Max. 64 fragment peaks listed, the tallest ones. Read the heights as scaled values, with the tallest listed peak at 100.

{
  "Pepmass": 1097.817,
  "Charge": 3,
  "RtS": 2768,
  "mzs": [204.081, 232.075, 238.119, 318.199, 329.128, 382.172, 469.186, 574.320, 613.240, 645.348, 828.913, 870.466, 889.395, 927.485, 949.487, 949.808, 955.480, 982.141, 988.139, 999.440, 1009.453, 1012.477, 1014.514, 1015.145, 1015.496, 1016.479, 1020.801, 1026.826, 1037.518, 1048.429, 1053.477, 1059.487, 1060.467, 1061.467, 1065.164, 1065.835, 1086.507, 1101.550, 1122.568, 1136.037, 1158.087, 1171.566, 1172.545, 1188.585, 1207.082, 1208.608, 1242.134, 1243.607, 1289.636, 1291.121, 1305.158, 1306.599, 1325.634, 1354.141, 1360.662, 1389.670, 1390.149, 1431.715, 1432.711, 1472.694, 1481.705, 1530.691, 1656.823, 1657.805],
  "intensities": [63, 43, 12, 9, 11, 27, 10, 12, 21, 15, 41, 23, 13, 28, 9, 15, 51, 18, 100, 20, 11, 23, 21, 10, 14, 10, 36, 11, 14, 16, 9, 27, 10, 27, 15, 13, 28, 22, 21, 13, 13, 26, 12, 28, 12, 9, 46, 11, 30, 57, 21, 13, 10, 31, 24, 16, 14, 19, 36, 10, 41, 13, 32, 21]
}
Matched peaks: y2 +HR(+6) = 318.199 | y4 +QQ = 574.320 | y5 +A = 645.348 | y7 +PQ = 870.466 | y8 +G = 927.485 | y9 +S = 1014.514 | y10 +S = 1101.550 | y11 +S = 1188.585 | y12 +T = 1289.636 | y13 +A = 1360.662 | y14 +A = 1431.715 | y17 +PGA = 1656.823 | y17 2+ = 828.913 | y21 2+ = 1086.507 | y22 2+ +V = 1136.037 | y23 2+ +A = 1171.566 | y24 2+ +A = 1207.082 | y26 2+ +PA = 1291.121 | y31 2+ = 1530.691 | y31 3+ = 1020.801 | b2 +C(cam)A = 232.075 | b3 +P = 329.128 | y21-H3PO4 2+ = 1037.518 | y23-H3PO4 2+ = 1122.568 | y24-H3PO4 2+ = 1158.087 | y26-H3PO4 2+ = 1242.134 | y27-H3PO4 2+ = 1325.634 | y28-H3PO4 2+ = 1354.141 | y29-H3PO4 2+ = 1389.670 | y31-H3PO4 2+ = 1481.705 | b5-H2O = 469.186 | b7-H3PO4 = 613.240 | a2 = 204.081 | parent-H3PO4 3+ = 1065.164
Putative peptide: C(cam)APSAGS(ph)PAAAVGR(+6)ES(ph)PGAAATSSSGPQAQQHR(+6)
Estimated probability: 99%
Molecular formula: C113[13C]12H205N45O53P2S
Monoisotopic mass: 3290.4328 Da
Explained intensity: 59%
From protein: 7SK snRNA methylphosphate capping enzyme (MEPCE, Q7L2J0)
Position in protein: 54-86
Protein's organism: Homo sapiens
Order not shown by the fragments: C1-A2, S4-S7, P8-A9, G13-S16, P17-A19, P27-Q28, H32-R33

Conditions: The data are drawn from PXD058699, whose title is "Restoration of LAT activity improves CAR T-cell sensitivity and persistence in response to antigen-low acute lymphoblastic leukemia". The sample material stems from Homo sapiens. Sample details: strain: Jurkat (CD22BBz CAR clone) co-incubated with NALM6; material: cells; time: 15 min co-incubation; extract: phosphopeptides (TiO2 and Fe-NTA enrichment); fraction: high pH fraction 6. Digestion: trypsin. Fragment spectra were generated by HCD and measured on Q Exactive HF-X.